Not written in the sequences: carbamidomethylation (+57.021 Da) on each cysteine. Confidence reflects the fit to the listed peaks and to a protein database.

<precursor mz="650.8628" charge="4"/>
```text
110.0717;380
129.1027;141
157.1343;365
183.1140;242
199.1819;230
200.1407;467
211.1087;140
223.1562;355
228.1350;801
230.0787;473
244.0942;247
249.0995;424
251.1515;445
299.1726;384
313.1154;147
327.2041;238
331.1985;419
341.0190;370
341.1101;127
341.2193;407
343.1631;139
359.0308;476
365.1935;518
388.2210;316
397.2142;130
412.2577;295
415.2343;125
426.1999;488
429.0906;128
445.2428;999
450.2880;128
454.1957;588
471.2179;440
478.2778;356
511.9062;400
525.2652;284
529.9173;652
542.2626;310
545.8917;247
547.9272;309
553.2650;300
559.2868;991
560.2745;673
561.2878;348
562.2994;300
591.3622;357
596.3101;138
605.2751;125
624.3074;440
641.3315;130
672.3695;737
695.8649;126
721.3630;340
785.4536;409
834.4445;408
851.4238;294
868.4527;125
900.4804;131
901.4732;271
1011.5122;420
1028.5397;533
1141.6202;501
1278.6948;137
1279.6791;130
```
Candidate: GADNLVAINLIVQHIQDILNGGPSK with an M+1 precursor (fairly confident)
Molecular formula: C114H191N33O36
Calculated mass: 2598.4129 Da
Cleavages seen: 14 of 24
From protein: Uridine-cytidine kinase 2 (UCK2, Q9BZX2)
Location: 211-235
Protein's organism: Homo sapiens
Precursor neutral mass: 2599.422 Da (M+1 peak)
Order not shown by the fragments: G1-D3, N4-L5, V6-A7, I8-N9, L10-Q13, P23-K25
Fragment assignments:
```text
110.0717;380 (Imm-H)
129.1027;141 (y1-H2O)
157.1343;365 (?)
183.1140;242 (?)
199.1819;230 (?)
200.1407;467 (NL-CO internal)
211.1087;140 (?)
223.1562;355 (HI-CO internal)
228.1350;801 (NL internal)
230.0787;473 (DN internal)
244.0942;247 (b3)
249.0995;424 (?)
251.1515;445 (HI internal)
299.1726;384 (AIN internal)
313.1154;147 (?)
327.2041;238 (NLV internal)
331.1985;419 (y3)
341.0190;370 (?)
341.1101;127 (b4-NH3)
341.2193;407 (INL internal)
343.1631;139 (DNL internal)
359.0308;476 (?)
365.1935;518 (VQH internal)
388.2210;316 (y4)
397.2142;130 (?)
412.2577;295 (AINL internal)
415.2343;125 (?)
426.1999;488 (?)
429.0906;128 (?)
445.2428;999 (y5)
450.2880;128 (?)
454.1957;588 (b5-NH3)
471.2179;440 (b5)
478.2778;356 (IVQH internal)
511.9062;400 (?)
525.2652;284 (?)
529.9173;652 (?)
542.2626;310 (y6-NH3)
545.8917;247 (?)
547.9272;309 (?)
553.2650;300 (b6-NH3)
559.2868;991 (y6)
560.2745;673 (?)
561.2878;348 (?)
562.2994;300 (?)
591.3622;357 (?)
596.3101;138 (?)
605.2751;125 (?)
624.3074;440 (b7-NH3)
641.3315;130 (b7)
672.3695;737 (y7)
695.8649;126 (?)
721.3630;340 (?)
785.4536;409 (y8)
834.4445;408 (?)
851.4238;294 (b9-NH3)
868.4527;125 (b9)
900.4804;131 (y9)
901.4732;271 (?)
1011.5122;420 (y10-NH3)
1028.5397;533 (y10)
1141.6202;501 (y11)
1278.6948;137 (y12)
1279.6791;130 (?)
```

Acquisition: Species sampled: Homo sapiens. The peptides result from digestion with trypsin. Dissociation method: HCD.